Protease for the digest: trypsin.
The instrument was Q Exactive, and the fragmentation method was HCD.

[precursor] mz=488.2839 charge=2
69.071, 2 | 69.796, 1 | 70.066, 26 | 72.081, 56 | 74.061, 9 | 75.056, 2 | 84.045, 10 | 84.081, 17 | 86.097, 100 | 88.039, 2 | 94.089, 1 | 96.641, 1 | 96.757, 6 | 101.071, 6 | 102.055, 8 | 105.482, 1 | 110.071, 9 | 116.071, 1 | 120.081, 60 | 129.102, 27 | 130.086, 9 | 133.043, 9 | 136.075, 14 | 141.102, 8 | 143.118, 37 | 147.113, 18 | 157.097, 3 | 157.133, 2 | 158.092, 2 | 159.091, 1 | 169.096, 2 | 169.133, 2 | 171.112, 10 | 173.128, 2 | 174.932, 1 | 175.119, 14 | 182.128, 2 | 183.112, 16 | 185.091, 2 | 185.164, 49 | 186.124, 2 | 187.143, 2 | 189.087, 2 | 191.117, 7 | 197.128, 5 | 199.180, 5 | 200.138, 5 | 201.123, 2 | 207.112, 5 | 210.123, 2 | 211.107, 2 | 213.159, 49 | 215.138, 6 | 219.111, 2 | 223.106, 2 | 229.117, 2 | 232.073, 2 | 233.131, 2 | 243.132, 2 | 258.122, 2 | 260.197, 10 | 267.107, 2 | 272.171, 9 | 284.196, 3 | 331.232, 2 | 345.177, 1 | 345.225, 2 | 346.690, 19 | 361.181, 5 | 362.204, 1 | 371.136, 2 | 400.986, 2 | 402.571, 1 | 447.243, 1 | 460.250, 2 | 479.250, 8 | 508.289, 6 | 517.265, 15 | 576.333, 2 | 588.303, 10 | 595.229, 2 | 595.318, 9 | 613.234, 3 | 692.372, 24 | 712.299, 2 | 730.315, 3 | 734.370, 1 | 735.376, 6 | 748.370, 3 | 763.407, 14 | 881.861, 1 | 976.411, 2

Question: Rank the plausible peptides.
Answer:
1. VLAPSYIGR | almost certain

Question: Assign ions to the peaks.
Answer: imm. P = 70.066, imm. V = 72.081, imm. L/I = 86.097, imm. Y = 136.075, internal-AP-CO = 141.102, internal-IG-CO = 143.118, internal-PS-CO = 157.097, y(1)-NH3 = 158.092, internal-AP = 169.096, internal-IG = 171.112, y(1) = 175.119, internal-PS = 185.091, a(2) = 185.164, b(2) = 213.159, b(3) = 284.196, y(3) = 345.225, y(6)++ = 346.690, y(4) = 508.289, y(5) = 595.318, y(6) = 692.372, y(7) = 763.407

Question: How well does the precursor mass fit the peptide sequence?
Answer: Expected m/z 488.2847; deviation -1.7 ppm.